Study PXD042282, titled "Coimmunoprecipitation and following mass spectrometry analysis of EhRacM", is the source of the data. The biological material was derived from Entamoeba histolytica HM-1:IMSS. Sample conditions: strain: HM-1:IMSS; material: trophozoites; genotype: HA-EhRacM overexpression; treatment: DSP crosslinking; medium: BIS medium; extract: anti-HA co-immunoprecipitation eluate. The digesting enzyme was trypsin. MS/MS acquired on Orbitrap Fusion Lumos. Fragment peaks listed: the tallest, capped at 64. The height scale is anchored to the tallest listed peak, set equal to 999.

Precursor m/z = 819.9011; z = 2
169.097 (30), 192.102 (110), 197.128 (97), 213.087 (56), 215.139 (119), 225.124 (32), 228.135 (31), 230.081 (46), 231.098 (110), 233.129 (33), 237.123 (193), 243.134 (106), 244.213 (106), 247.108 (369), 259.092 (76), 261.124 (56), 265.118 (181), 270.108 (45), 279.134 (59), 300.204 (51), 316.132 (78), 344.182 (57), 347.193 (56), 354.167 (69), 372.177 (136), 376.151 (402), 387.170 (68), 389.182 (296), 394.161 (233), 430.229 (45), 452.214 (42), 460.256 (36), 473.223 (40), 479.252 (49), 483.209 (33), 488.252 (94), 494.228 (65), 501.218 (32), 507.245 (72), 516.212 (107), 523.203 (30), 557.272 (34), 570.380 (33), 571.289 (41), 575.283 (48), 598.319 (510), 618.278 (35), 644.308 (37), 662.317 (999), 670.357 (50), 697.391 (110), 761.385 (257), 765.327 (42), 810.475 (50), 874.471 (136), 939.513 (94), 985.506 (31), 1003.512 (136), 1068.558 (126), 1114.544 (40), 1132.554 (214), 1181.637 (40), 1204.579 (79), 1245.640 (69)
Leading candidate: YTEIEELVPAM(+15.99)AEK
Match confidence: 0.99
PTMs: oxidation on M11
Molecular formula: C72H115N15O26S
Mass error: +1.1 ppm
Backbone bonds with an ion: 9 of 13
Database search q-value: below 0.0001
Protein: aspartate--tRNA ligase (EHI_175050, C4LZN0)
Protein's organism: Entamoeba histolytica
Precursor neutral mass: 1637.788 Da
Assignments: 347.193 is y(3), 494.228 is y(4), 662.317 is y(6), 761.385 is y(7), 874.471 is y(8), 1003.512 is y(9), 1132.554 is y(10), 1245.640 is y(11), 265.118 is b(2), 394.161 is b(3), 507.245 is b(4), 765.327 is b(6), 430.229 is y(4)-CH4SO, 598.319 is y(6)-CH4SO, 644.308 is y(6)-H2O, 697.391 is y(7)-CH4SO, 810.475 is y(8)-CH4SO, 939.513 is y(9)-CH4SO, 985.506 is y(9)-H2O, 1068.558 is y(10)-CH4SO, 1114.544 is y(10)-H2O, 1181.637 is y(11)-CH4SO, 247.108 is b(2)-H2O, 376.151 is b(3)-H2O, 618.278 is b(5)-H2O, 237.123 is a(2), 479.252 is a(4), 169.097 is int. PA, 197.128 is int. VP, 213.087 is int. TE-H2O, 215.139 is int. EI-CO, 225.124 is int. EI-H2O, 231.098 is int. TE, 243.134 is int. EI, 259.092 is int. EE, 316.132 is int. PAM(+15.99), 344.182 is int. TEI, 354.167 is int. EIE-H2O, 372.177 is int. EIE, 387.170 is int. PAM(+15.99)A, 473.223 is int. TEIE, 501.218 is int. EIEE, 516.212 is int. PAM(+15.99)AE